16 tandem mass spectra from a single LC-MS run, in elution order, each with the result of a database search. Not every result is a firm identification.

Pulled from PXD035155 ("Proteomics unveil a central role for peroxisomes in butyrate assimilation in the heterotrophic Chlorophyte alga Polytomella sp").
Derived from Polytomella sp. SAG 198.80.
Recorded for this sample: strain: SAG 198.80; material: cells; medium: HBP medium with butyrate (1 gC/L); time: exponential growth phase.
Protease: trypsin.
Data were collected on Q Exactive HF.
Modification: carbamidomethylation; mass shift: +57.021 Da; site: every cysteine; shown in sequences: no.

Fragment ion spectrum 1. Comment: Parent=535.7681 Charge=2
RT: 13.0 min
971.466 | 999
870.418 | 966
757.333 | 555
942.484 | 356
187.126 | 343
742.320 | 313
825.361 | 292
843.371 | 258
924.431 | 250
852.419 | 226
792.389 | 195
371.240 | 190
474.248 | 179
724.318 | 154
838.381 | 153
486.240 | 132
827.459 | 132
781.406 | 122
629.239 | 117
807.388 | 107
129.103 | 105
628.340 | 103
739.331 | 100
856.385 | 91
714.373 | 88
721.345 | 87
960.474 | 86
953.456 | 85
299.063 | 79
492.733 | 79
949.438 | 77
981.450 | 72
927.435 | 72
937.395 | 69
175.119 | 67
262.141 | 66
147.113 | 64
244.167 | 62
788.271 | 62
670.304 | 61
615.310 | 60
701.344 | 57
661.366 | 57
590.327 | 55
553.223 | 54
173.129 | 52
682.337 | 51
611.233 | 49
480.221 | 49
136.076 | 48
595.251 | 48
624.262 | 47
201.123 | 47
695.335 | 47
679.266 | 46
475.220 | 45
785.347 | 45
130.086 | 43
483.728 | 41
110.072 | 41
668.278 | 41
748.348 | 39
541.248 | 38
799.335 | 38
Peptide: no reliable match

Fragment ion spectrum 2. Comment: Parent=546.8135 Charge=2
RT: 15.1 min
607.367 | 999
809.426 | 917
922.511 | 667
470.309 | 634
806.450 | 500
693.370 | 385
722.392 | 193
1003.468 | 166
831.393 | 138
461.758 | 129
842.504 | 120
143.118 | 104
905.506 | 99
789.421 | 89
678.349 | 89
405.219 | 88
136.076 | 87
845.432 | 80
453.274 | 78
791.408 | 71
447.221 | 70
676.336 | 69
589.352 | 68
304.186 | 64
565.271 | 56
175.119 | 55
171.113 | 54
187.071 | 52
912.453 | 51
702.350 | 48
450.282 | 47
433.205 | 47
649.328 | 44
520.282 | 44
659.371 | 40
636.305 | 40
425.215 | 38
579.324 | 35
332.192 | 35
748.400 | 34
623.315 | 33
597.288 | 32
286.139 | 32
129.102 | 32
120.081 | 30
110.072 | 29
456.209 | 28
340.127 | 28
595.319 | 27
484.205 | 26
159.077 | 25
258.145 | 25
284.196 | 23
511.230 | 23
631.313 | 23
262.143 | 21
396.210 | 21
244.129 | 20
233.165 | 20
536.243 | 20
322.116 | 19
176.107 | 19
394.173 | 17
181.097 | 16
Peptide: GILSDHPVVR
Estimated probability: 0.99
Lower-ranked matches: none in contention
Mods: none
Formula: C48H81N15O14
Peak annotations: 110.07 -> immonium H; 143.12 -> a2; 171.11 -> b2; 175.12 -> y1; 284.20 -> b3; 304.19 -> y5(2+); 322.12 -> SDH-H2O internal; 340.13 -> SDH internal; 396.21 -> y7-H2O(2+); 405.22 -> y7(2+); 461.76 -> y8(2+); 470.31 -> y4; 595.32 -> a6; 607.37 -> y5; 623.32 -> b6; 702.35 -> b7-H2O; 722.39 -> y6; 809.43 -> y7; 922.51 -> y8

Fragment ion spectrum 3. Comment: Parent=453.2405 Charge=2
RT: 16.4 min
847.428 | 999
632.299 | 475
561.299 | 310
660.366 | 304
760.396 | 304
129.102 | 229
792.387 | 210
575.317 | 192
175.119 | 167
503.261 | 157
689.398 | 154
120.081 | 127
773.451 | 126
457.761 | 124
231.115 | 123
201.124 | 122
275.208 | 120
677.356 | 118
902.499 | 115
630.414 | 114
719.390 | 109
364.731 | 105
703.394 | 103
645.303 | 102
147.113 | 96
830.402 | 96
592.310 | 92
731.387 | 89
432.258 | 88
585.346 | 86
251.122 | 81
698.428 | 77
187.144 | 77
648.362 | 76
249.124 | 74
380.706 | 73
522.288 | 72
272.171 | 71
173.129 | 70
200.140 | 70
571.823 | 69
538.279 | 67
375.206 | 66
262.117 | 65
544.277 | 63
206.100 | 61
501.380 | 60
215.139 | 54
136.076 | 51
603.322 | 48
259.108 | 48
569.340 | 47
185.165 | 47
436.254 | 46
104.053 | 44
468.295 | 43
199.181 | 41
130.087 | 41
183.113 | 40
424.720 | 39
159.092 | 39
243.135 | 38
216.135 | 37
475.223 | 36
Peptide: no reliable match

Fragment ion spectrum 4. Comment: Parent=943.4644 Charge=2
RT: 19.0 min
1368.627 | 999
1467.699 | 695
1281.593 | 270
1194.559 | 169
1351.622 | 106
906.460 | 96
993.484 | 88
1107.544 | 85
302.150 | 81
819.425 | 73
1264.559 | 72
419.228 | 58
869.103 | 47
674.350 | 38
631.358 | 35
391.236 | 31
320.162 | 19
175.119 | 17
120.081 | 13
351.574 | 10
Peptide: ATFVVSSSNSSSTGGGLTAR
Estimated probability: 0.99
Lower-ranked matches: none in contention
Mods: none
Formula: C77H128N24O31
Peak annotations: 120.08 -> immonium F; 175.12 -> y1; 302.15 -> b3-H2O; 320.16 -> b3; 419.23 -> b4; 631.36 -> y7; 674.35 -> b7-H2O; 819.43 -> y9; 906.46 -> y10; 993.48 -> y11; 1107.54 -> y12; 1194.56 -> y13; 1264.56 -> y14-NH3; 1281.59 -> y14; 1351.62 -> b15-H2O; 1368.63 -> y15; 1467.70 -> y16

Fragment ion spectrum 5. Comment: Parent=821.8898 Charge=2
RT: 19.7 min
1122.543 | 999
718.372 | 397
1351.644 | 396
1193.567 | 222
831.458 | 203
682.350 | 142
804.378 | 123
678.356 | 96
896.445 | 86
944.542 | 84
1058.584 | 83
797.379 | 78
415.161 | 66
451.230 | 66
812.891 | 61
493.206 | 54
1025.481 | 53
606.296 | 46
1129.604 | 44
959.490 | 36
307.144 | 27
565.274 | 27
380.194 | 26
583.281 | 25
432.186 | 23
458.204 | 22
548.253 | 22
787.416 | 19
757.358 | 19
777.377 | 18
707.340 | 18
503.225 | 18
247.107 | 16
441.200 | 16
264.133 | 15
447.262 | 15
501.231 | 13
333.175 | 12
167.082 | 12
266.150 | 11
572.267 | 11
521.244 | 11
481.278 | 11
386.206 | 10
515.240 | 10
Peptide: QYGTAPEVDVYGSTR
Estimated probability: 0.99
Lower-ranked matches: none in contention
Mods: none
Formula: C71H107N19O26
Peak annotations: 264.13 -> a2; 432.19 -> b4-H2O; 503.23 -> b5-H2O; 521.24 -> b5; 565.27 -> y5-H2O; 583.28 -> y5; 682.35 -> y6; 797.38 -> y7; 812.89 -> p-H2O(2+); 896.45 -> y8; 1025.48 -> y9; 1122.54 -> y10; 1193.57 -> y11; 1351.64 -> y13

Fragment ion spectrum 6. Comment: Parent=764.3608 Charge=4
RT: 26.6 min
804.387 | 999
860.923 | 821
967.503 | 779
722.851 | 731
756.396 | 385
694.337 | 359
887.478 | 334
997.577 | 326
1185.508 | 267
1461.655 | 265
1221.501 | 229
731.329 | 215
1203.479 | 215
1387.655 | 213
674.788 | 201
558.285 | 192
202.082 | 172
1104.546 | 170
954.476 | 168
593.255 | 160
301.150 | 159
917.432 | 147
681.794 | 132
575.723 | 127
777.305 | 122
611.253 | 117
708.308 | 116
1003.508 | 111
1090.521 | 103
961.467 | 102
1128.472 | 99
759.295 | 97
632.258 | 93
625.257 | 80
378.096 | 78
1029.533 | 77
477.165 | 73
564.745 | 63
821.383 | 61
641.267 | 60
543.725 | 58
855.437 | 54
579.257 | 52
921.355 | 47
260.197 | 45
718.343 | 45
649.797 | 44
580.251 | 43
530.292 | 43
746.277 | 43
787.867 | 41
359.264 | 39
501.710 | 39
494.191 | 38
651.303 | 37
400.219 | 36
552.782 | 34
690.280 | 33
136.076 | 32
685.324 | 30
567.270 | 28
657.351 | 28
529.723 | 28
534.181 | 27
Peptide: SNVVDDM[Oxidation]VGSNSILYGPGEHPDHCVVIK
Estimated probability: 0.90
Lower-ranked matches: none in contention
Mods: oxidation on M7
Formula: C130H204N36O45S2
Peak annotations: 136.08 -> immonium Y; 202.08 -> b2; 260.20 -> y2; 301.15 -> b3; 359.26 -> y3; 378.10 -> DDM[Oxidation] internal; 400.22 -> b4; 477.17 -> VDDM[Oxidation] internal; 552.78 -> y9(2+); 694.34 -> y12(2+); 708.31 -> PDHCVV internal; 722.85 -> y13(2+); 759.30 -> b7-H2O; 777.31 -> b7; 804.39 -> y14(2+); 860.92 -> y15(2+); 967.50 -> y8; 1104.55 -> y9; 1203.48 -> b12-H2O; 1221.50 -> b12; 1387.66 -> y12

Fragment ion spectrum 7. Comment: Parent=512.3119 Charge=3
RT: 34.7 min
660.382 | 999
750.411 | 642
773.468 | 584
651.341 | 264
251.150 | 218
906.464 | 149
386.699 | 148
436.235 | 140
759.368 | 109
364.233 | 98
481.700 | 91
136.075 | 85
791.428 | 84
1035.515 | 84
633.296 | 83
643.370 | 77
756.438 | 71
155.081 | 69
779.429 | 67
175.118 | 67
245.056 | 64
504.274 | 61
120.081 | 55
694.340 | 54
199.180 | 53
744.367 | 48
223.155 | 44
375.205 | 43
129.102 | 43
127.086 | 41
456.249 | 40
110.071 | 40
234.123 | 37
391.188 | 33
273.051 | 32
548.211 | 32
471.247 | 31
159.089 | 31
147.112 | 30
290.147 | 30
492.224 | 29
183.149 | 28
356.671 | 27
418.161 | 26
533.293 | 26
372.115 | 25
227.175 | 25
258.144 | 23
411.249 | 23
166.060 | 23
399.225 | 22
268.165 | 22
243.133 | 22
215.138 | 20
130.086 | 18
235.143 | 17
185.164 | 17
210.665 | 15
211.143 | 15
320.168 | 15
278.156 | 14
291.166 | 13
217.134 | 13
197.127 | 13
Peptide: no peptide assigned

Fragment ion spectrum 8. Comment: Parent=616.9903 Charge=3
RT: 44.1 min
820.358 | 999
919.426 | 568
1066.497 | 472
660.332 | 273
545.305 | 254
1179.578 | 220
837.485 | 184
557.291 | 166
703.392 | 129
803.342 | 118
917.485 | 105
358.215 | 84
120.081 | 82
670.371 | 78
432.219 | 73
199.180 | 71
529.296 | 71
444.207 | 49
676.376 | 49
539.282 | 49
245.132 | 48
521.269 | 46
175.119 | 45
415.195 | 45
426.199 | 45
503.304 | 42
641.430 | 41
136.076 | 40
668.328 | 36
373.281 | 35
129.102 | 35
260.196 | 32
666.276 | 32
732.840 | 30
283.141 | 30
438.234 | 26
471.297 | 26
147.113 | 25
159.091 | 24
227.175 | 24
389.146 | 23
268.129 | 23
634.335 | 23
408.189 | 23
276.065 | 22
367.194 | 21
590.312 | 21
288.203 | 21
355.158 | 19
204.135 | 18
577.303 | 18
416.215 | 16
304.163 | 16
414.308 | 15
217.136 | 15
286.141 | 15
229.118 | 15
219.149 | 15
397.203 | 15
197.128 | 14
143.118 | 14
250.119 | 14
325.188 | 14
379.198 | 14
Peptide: LLPSTSALFVCDIQER
Estimated probability: 0.99
Lower-ranked matches: none in contention
Mods: only the fixed ones
Formula: C81H133N21O26S
Peak annotations: 120.08 -> immonium F; 175.12 -> y1; 199.18 -> a2; 227.18 -> b2; 229.12 -> DI internal; 268.13 -> PST-H2O internal; 276.07 -> CD internal; 286.14 -> PST internal; 304.16 -> y2; 389.15 -> CDI internal; 415.20 -> y3-NH3; 432.22 -> y3; 444.21 -> PSTSA internal; 545.31 -> y4; 557.29 -> PSTSAL internal; 660.33 -> y5; 670.37 -> b7; 803.34 -> y6-NH3; 820.36 -> y6; 919.43 -> y7; 1066.50 -> y8; 1179.58 -> y9

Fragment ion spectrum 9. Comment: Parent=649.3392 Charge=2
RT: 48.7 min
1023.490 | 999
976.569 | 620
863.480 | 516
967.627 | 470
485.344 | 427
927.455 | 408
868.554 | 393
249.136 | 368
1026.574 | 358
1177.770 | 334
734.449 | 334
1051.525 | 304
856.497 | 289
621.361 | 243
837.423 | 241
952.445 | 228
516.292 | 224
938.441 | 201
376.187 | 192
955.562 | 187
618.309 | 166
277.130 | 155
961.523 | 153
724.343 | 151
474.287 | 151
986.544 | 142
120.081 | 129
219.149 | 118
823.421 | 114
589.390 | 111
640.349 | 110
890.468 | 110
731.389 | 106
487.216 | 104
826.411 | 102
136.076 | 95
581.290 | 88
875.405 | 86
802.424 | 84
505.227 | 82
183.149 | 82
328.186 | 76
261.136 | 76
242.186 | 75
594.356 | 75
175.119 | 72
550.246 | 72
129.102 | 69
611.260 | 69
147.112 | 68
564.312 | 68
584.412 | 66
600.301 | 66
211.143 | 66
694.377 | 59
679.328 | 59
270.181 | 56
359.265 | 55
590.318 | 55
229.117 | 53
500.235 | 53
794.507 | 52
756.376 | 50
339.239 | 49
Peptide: FVLDEITDFAK
Estimated probability: 0.90
Lower-ranked matches: none in contention
Mods: none
Formula: C61H92N12O19
Peak annotations: 120.08 -> immonium F; 129.10 -> y1-H2O; 147.11 -> y1; 219.15 -> a2; 581.29 -> y5; 694.38 -> y6; 823.42 -> y7; 938.44 -> y8; 1051.53 -> y9

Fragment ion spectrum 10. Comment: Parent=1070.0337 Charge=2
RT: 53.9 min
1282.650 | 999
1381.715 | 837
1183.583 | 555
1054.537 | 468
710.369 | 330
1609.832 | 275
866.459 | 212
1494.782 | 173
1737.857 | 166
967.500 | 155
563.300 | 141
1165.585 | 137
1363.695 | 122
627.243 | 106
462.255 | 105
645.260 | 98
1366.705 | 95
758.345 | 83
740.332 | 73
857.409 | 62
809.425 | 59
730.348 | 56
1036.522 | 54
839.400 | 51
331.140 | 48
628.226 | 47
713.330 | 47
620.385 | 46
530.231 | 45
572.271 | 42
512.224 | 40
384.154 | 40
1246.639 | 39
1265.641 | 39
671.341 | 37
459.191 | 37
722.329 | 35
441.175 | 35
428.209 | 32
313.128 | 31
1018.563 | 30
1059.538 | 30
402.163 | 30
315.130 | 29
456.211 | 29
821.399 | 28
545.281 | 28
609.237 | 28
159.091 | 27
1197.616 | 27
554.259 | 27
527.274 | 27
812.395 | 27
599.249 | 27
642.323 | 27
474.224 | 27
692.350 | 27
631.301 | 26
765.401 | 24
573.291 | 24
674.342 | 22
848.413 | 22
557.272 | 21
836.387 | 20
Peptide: no reliable match

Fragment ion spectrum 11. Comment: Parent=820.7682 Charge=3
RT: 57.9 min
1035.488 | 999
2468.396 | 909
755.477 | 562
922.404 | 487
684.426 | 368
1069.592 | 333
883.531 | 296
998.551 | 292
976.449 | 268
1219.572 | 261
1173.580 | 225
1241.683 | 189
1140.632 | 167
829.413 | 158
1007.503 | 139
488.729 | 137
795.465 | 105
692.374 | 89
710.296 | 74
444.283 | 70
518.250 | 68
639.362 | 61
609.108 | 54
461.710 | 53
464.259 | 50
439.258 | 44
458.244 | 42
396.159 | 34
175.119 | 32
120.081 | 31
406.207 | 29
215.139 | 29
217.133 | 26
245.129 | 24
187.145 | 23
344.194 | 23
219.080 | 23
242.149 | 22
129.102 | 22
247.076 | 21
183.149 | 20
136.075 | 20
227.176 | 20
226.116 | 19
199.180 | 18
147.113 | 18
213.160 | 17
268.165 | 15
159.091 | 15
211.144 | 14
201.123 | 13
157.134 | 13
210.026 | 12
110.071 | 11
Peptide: RFDCETLLIATAADQPLGSLLR
Estimated probability: 0.90
Lower-ranked matches: none in contention
Mods: only the fixed ones
Formula: C107H178N30O34S
Peak annotations: 120.08 -> immonium F; 175.12 -> y1; 183.15 -> PL-CO internal; 187.15 -> TL-CO internal; 199.18 -> LL-CO internal; 201.12 -> SL internal; 211.14 -> PL internal; 215.14 -> TL internal; 226.12 -> QP internal; 227.18 -> LL internal; 268.17 -> PLG internal; 396.16 -> b6-H2O(2+); 461.71 -> b7(2+); 518.25 -> b8(2+); 755.48 -> y7; 883.53 -> y8; 922.40 -> b7; 998.55 -> y9; 1035.49 -> b8; 1069.59 -> y10; 1140.63 -> y11; 1241.68 -> y12

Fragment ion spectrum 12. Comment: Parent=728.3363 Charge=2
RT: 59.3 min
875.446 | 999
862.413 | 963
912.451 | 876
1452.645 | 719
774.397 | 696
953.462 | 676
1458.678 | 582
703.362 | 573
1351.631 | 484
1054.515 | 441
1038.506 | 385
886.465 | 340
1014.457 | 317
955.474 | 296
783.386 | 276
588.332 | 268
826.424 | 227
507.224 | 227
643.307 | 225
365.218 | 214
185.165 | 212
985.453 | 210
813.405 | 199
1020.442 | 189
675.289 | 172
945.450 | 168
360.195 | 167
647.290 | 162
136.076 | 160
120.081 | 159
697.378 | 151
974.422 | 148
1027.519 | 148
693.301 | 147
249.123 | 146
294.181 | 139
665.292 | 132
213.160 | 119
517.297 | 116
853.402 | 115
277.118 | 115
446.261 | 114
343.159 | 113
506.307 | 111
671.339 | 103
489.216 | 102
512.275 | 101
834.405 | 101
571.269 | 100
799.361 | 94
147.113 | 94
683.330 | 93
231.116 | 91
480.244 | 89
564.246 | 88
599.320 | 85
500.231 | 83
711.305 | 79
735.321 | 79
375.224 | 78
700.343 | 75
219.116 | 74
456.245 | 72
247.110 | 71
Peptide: not identified

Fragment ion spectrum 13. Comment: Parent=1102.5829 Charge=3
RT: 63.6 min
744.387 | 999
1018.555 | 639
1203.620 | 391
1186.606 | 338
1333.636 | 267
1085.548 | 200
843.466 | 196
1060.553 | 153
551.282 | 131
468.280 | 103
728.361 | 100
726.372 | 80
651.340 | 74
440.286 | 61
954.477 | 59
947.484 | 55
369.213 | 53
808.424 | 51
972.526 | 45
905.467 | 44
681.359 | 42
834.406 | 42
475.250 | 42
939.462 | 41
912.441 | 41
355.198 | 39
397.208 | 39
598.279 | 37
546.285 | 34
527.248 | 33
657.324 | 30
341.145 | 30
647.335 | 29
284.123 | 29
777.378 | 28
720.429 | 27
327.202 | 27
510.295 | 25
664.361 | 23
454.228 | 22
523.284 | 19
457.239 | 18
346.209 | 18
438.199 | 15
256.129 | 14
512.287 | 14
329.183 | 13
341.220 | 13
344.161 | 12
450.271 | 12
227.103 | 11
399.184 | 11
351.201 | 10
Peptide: no confident match

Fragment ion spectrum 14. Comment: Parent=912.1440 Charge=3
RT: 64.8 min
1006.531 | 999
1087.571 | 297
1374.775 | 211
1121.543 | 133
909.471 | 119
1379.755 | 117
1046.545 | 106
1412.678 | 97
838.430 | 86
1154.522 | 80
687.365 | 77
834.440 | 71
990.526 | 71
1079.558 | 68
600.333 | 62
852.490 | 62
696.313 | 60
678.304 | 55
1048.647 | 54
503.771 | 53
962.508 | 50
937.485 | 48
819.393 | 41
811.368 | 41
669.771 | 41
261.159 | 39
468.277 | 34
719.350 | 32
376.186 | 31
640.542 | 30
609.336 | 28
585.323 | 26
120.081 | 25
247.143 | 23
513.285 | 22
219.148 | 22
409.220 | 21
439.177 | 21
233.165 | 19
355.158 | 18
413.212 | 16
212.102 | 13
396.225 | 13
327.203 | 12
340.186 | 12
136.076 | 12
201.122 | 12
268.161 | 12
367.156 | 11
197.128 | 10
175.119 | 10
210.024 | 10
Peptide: unassigned

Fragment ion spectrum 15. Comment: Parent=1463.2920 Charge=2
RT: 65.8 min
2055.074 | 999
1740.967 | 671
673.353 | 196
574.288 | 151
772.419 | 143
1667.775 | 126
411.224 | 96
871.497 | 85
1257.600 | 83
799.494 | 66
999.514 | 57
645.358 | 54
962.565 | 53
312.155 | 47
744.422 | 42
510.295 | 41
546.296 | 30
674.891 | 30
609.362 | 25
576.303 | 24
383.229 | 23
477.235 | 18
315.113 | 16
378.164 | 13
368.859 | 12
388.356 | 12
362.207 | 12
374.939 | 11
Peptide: VVPVDVYVPGCPPTAEGLLYGLLQLQK
Estimated probability: 0.90
Lower-ranked matches: none in contention
Mods: only the fixed ones
Formula: C136H217N31O38S
Peak annotations: 312.16 -> PVD internal; 315.11 -> PGC internal; 362.21 -> VYV internal; 378.16 -> DVY internal; 411.22 -> VPVD internal; 477.24 -> VDVY internal; 510.30 -> b5; 574.29 -> PVDVY internal; 609.36 -> b6; 673.35 -> PVDVYV internal; 744.42 -> a7; 772.42 -> b7; 799.49 -> y7; 871.50 -> b8; 962.57 -> y8; 1740.97 -> y16; 2055.07 -> y19

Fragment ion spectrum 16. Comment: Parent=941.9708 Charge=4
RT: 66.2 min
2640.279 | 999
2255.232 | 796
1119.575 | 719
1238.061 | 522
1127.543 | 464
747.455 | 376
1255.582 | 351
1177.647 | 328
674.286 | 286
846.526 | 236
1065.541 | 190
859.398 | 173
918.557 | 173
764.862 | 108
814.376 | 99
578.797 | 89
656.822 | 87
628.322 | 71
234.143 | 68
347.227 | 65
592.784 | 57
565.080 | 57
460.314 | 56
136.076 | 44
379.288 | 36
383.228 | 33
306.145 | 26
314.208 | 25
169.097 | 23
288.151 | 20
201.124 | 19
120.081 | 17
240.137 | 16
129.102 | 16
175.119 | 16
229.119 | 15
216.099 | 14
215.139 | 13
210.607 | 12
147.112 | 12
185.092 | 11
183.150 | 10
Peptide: unidentified